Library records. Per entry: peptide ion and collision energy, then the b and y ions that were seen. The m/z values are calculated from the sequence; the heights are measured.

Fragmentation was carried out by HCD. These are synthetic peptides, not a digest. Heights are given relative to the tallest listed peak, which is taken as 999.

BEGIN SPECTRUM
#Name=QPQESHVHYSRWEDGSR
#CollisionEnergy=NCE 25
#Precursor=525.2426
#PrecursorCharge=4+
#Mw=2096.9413
m/z	abundance	Ion
582.264	999	y14+++
539.250	913	y13+++
646.792	495	y10++
624.951	392	y15+++
578.263	350	y9++
510.240	281	y12+++
464.553	215	y11+++
696.326	204	y11++
496.731	92	y8++
431.530	91	y10+++
612.940	65	b15+++
657.302	63	y16+++
319.172	56	y3
END SPECTRUM

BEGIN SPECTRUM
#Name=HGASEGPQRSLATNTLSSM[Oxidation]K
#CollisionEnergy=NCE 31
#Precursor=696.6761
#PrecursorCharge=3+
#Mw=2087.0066
m/z	abundance	Ion
975.981	999	y19++
195.088	695	b2
947.470	462	y18++
754.366	423	b15++
803.914	351	y15++
911.952	313	y17++
810.908	305	b16++
703.842	284	b14++
854.424	261	b17++
596.297	249	b12++
381.180	239	y3
266.125	224	b3
147.113	218	y1
482.199	205	b5
468.212	189	y4
294.148	168	y2
682.344	151	y6
560.778	125	b11++
581.296	109	y5
897.940	108	b18++
968.472	105	y9
775.404	80	y14++
END SPECTRUM

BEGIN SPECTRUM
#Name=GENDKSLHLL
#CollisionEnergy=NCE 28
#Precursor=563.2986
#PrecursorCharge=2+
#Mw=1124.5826
m/z	abundance	Ion
441.209	999	b8++
497.751	460	b9++
881.411	399	b8
744.352	190	b7
245.186	185	y2
470.267	169	y8++
187.071	117	b2
939.526	100	y8
582.361	93	y5
382.245	89	y3
710.456	78	y6
825.483	65	y7
416.141	43	b4
132.102	31	y1
631.268	27	b6
495.329	26	y4
534.788	23	y9++
301.114	22	b3
413.245	19	y7++
544.236	13	b5
994.495	11	b9
END SPECTRUM

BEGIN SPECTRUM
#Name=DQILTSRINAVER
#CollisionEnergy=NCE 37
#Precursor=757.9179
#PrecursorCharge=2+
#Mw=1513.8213
m/z	abundance	Ion
244.093	999	b2
700.404	795	y12++
175.119	537	y1
357.177	273	b3
701.394	111	y6
588.310	75	y5
1340.717	63	b12
304.162	55	y2
814.442	43	b7
474.267	42	y4
472.767	40	y8++
1211.674	39	b11
579.833	38	y10++
636.375	38	y11++
470.261	36	b4
1112.606	34	b10
523.291	29	y9++
1041.569	29	b9
403.230	23	y3
429.251	22	y7++
944.527	18	y8
1045.575	15	y9
1158.659	11	y10
556.807	9	b10++
521.288	9	b9++
407.725	8	b7++
END SPECTRUM

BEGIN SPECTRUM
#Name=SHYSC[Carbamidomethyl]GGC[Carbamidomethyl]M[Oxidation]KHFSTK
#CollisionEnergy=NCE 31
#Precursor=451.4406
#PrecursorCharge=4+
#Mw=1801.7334
m/z	abundance	Ion
225.098	999	b2
584.766	657	y10++
388.162	464	b3
475.194	353	b4
335.193	290	y3
619.320	274	y5
556.255	269	y9++
664.781	266	y11++
708.297	263	y12++
147.113	190	y1
482.261	188	y4
527.744	180	y8++
248.160	158	y2
390.179	144	y10+++
526.888	105	y13+++
747.415	95	y6
371.172	91	y9+++
443.523	81	y11+++
447.729	71	y7++
241.634	33	y4++
635.224	30	b5
441.167	24	b11+++
346.626	22	b6++
749.267	21	b7
END SPECTRUM

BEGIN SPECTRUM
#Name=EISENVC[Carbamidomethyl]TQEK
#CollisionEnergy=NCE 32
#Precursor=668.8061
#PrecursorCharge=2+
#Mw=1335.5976
m/z	abundance	Ion
1094.478	999	y9
665.292	874	y5
878.404	561	y7
764.361	350	y6
505.262	324	y4
1007.446	191	y8
243.134	187	b2
404.214	98	y3
276.155	86	y2
147.113	67	y1
330.166	31	b3
547.743	18	y9++
573.251	17	b5
459.209	13	b4
672.320	13	b6
382.684	7	y6++
439.705	7	y7++
1207.562	5	y10
333.150	4	y5++
END SPECTRUM